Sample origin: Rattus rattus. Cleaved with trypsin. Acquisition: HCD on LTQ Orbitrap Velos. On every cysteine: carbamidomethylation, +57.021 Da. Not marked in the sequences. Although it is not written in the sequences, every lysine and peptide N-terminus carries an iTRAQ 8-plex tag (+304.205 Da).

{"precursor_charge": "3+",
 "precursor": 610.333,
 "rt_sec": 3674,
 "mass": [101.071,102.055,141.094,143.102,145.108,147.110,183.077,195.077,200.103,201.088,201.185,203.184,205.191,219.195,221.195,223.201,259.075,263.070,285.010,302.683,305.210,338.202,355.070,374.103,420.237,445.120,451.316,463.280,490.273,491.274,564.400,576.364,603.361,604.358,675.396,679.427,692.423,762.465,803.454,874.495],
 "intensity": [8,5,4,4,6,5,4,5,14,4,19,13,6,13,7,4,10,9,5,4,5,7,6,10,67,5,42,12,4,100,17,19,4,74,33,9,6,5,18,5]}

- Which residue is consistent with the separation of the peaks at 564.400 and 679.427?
  The peaks are 115.027 apart, matching aspartate (D) with residue mass 115.027.

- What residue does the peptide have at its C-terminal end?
  Lysine, written K.

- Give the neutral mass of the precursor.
  It is 1827.977 Da, since (m/z − 1.00728) × 3 gives that value.

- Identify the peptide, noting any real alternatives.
  DAIAQAEM[Oxidation]DLK, 99%

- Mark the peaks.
  451.316  y1
564.400  y2
679.427  y3
420.237  b1
491.274  b2
604.358  b3
675.396  b4
803.454  b5
874.495  b6
762.465  y4-CH4SO
463.280  a2
576.364  a3
183.077  int. AE-H2O
200.103  int. AQ
201.088  int. AE
263.070  int. M[Oxidation]D
101.071  immonium Q
102.055  immonium E
305.210  whole tag

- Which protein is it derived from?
  Calcium uniporter protein (Mcu, A6K3V1, Rattus norvegicus), residues 321 to 331.

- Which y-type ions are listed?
  y1, y2 and y3.

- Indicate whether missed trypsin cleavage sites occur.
  Zero missed sites.